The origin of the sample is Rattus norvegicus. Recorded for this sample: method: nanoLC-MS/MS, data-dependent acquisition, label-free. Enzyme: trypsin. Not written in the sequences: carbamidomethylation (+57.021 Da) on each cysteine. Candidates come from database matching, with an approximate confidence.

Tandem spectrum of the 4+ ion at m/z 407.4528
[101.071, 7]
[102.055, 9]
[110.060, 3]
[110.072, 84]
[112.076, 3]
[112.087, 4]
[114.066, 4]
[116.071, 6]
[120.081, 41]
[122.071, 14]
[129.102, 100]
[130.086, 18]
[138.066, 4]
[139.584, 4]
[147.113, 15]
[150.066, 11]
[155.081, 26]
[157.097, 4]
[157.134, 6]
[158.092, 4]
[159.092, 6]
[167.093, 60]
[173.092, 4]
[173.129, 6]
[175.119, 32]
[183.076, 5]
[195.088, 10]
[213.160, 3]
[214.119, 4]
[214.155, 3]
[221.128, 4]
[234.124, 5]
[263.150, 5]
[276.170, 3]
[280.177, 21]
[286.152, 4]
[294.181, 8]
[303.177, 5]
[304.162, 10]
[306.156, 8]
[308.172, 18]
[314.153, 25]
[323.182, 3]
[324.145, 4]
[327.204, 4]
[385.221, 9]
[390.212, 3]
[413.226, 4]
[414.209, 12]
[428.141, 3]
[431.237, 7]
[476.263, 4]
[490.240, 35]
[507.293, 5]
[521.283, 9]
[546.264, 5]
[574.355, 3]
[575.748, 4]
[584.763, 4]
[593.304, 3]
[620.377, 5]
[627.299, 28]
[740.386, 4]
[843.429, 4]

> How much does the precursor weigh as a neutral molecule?
From (m/z − 1.00728) × 4 we get 1625.782 Da.

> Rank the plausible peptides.
EAIKEDNSIHWER [99%]

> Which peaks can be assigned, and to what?
a1 102.055 | H immonium 110.072 | R-NH3 immonium 112.087 | y1-NH3 158.092 | W immonium 159.092 | a2 173.092 | y1 175.119 | b2-H2O 183.076 | y2-H2O 286.152 | y2 304.162 | y4++ 314.153 | y6++ 414.209 | y3 490.240 | y4 627.299 | y5 740.386

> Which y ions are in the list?
y1, y2, y3, y4, y5 and y6.

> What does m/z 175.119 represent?
Identity of m/z 175.119: y1 - the last residue (R), charge 1+.

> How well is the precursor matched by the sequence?
A theoretical m/z of 407.4522 puts the error at +1.4 ppm.

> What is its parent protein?
Alpha-1-inhibitor 3 (A1i3, P14046), residues 1176 to 1188; the same sequence is also encoded elsewhere (other genes: 4).